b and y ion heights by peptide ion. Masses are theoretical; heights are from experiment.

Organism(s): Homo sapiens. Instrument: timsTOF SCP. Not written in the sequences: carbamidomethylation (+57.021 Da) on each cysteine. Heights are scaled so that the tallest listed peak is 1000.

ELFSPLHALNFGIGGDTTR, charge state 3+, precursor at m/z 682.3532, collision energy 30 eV
• m/z:243.134 | abundance:388 | annotation:b2
• m/z:360.188 | abundance:766 | annotation:y7++
• m/z:390.202 | abundance:862 | annotation:b3
• m/z:462.233 | abundance:542 | annotation:y9++
• m/z:492.241 | abundance:48 | annotation:y4
• m/z:549.263 | abundance:516 | annotation:y5
• m/z:606.284 | abundance:1000 | annotation:y6
• m/z:635.335 | abundance:415 | annotation:b11++
• m/z:663.846 | abundance:596 | annotation:b12++
• m/z:687.371 | abundance:319 | annotation:b6
• m/z:719.368 | abundance:324 | annotation:y7
• m/z:720.388 | abundance:330 | annotation:b13++
• m/z:776.390 | abundance:351 | annotation:y8
• m/z:784.913 | abundance:798 | annotation:y15++
• m/z:828.429 | abundance:367 | annotation:y16++
• m/z:901.963 | abundance:691 | annotation:y17++
• m/z:923.458 | abundance:458 | annotation:y9
• m/z:1037.501 | abundance:309 | annotation:y10
• m/z:1122.594 | abundance:298 | annotation:b10
• m/z:1150.585 | abundance:255 | annotation:y11
• m/z:1326.684 | abundance:351 | annotation:b12

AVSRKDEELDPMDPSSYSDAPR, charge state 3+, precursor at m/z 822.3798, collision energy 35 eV
• m/z:272.172 | abundance:500 | annotation:y2
• m/z:343.209 | abundance:559 | annotation:y3
• m/z:393.709 | abundance:773 | annotation:b7++
• m/z:490.228 | abundance:812 | annotation:y9++
• m/z:514.772 | abundance:636 | annotation:b9++
• m/z:545.268 | abundance:597 | annotation:y5
• m/z:547.741 | abundance:545 | annotation:y10++
• m/z:572.286 | abundance:779 | annotation:b10++
• m/z:613.261 | abundance:58 | annotation:y11++
• m/z:620.812 | abundance:1000 | annotation:b11++
• m/z:661.788 | abundance:727 | annotation:y12++
• m/z:686.332 | abundance:526 | annotation:b12++
• m/z:743.846 | abundance:773 | annotation:b13++
• m/z:786.410 | abundance:571 | annotation:b7
• m/z:795.363 | abundance:818 | annotation:y7
• m/z:835.888 | abundance:532 | annotation:b15++
• m/z:840.365 | abundance:903 | annotation:y15++
• m/z:882.395 | abundance:292 | annotation:y8
• m/z:960.936 | abundance:455 | annotation:b17++
• m/z:979.448 | abundance:260 | annotation:y9
• m/z:1028.537 | abundance:331 | annotation:b9
• m/z:1094.475 | abundance:409 | annotation:y10
• m/z:1097.484 | abundance:708 | annotation:b20++
• m/z:1143.564 | abundance:487 | annotation:b10
• m/z:1322.568 | abundance:305 | annotation:y12

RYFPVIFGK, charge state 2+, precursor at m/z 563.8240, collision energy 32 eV
• m/z:320.172 | abundance:604 | annotation:b2
• m/z:351.203 | abundance:740 | annotation:y3
• m/z:464.287 | abundance:592 | annotation:y4
• m/z:467.240 | abundance:657 | annotation:b3
• m/z:563.355 | abundance:260 | annotation:y5
• m/z:564.293 | abundance:272 | annotation:b4
• m/z:660.408 | abundance:177 | annotation:y6
• m/z:663.361 | abundance:1000 | annotation:b5
• m/z:776.445 | abundance:746 | annotation:b6
• m/z:923.514 | abundance:130 | annotation:b7
• m/z:980.535 | abundance:391 | annotation:b8

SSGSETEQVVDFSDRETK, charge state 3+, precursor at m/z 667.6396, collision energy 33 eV
• m/z:232.093 | abundance:381 | annotation:b3
• m/z:319.125 | abundance:787 | annotation:b4
• m/z:441.719 | abundance:729 | annotation:y7++
• m/z:448.167 | abundance:955 | annotation:b5
• m/z:499.233 | abundance:709 | annotation:y8++
• m/z:533.304 | abundance:503 | annotation:y4
• m/z:548.767 | abundance:665 | annotation:y9++
• m/z:549.215 | abundance:793 | annotation:b6
• m/z:598.301 | abundance:1000 | annotation:y10++
• m/z:662.331 | abundance:529 | annotation:y11++
• m/z:726.852 | abundance:619 | annotation:y12++
• m/z:735.363 | abundance:626 | annotation:y6
• m/z:777.376 | abundance:671 | annotation:y13++
• m/z:806.316 | abundance:594 | annotation:b8
• m/z:841.897 | abundance:206 | annotation:y14++
• m/z:882.432 | abundance:619 | annotation:y7
• m/z:885.413 | abundance:426 | annotation:y15++
• m/z:913.924 | abundance:877 | annotation:y16++
• m/z:957.440 | abundance:626 | annotation:y17++
• m/z:997.458 | abundance:374 | annotation:y8

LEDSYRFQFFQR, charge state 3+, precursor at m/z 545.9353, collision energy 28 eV
• m/z:243.134 | abundance:1000 | annotation:b2
• m/z:358.161 | abundance:531 | annotation:b3
• m/z:436.724 | abundance:726 | annotation:y6++
• m/z:450.246 | abundance:324 | annotation:y3
• m/z:514.775 | abundance:754 | annotation:y7++
• m/z:596.307 | abundance:643 | annotation:y8++
• m/z:597.314 | abundance:525 | annotation:y4
• m/z:608.256 | abundance:218 | annotation:b5
• m/z:639.823 | abundance:743 | annotation:y9++
• m/z:697.336 | abundance:765 | annotation:y10++
• m/z:761.857 | abundance:508 | annotation:y11++
• m/z:872.441 | abundance:402 | annotation:y6

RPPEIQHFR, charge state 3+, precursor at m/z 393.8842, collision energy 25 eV
• m/z:240.632 | abundance:1000 | annotation:b4++
• m/z:322.187 | abundance:843 | annotation:y2
• m/z:351.214 | abundance:83 | annotation:b3
• m/z:459.246 | abundance:471 | annotation:y3
• m/z:480.257 | abundance:868 | annotation:b4
• m/z:587.305 | abundance:488 | annotation:y4
• m/z:593.341 | abundance:967 | annotation:b5
• m/z:721.399 | abundance:364 | annotation:b6

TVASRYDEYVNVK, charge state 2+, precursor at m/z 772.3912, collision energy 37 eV
• m/z:360.224 | abundance:758 | annotation:y3
• m/z:459.293 | abundance:705 | annotation:y4
• m/z:515.294 | abundance:347 | annotation:b5
• m/z:622.356 | abundance:1000 | annotation:y5
• m/z:751.398 | abundance:705 | annotation:y6
• m/z:793.384 | abundance:884 | annotation:b7
• m/z:1085.490 | abundance:853 | annotation:b9
• m/z:1184.558 | abundance:453 | annotation:b10
• m/z:1397.670 | abundance:758 | annotation:b12

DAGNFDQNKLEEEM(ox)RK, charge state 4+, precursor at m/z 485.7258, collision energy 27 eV
• m/z:358.136 | abundance:752 | annotation:b4
• m/z:450.249 | abundance:409 | annotation:y3
• m/z:579.292 | abundance:495 | annotation:y4
• m/z:660.832 | abundance:933 | annotation:y10++
• m/z:708.334 | abundance:457 | annotation:y5
• m/z:718.346 | abundance:1000 | annotation:y11++
• m/z:791.880 | abundance:343 | annotation:y12++
• m/z:837.377 | abundance:457 | annotation:y6
• m/z:950.461 | abundance:781 | annotation:y7

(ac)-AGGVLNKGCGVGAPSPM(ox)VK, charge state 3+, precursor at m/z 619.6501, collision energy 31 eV
• m/z:327.166 | abundance:237 | annotation:b4
• m/z:709.350 | abundance:204 | annotation:y14++
• m/z:765.892 | abundance:1000 | annotation:y15++
• m/z:802.413 | abundance:162 | annotation:y8
• m/z:872.448 | abundance:220 | annotation:y18++
• m/z:899.440 | abundance:119 | annotation:b9

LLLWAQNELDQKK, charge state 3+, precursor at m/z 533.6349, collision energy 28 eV
• m/z:227.175 | abundance:481 | annotation:b2
• m/z:340.259 | abundance:506 | annotation:b3
• m/z:403.266 | abundance:469 | annotation:y3
• m/z:437.735 | abundance:389 | annotation:y7++
• m/z:518.293 | abundance:451 | annotation:y4
• m/z:537.283 | abundance:710 | annotation:y9++
• m/z:630.323 | abundance:611 | annotation:y10++
• m/z:631.377 | abundance:457 | annotation:y5
• m/z:686.865 | abundance:685 | annotation:y11++
• m/z:725.434 | abundance:284 | annotation:b6
• m/z:743.407 | abundance:1000 | annotation:y12++
• m/z:760.420 | abundance:543 | annotation:y6
• m/z:874.463 | abundance:321 | annotation:y7
• m/z:1002.521 | abundance:130 | annotation:y8
• m/z:1073.559 | abundance:858 | annotation:y9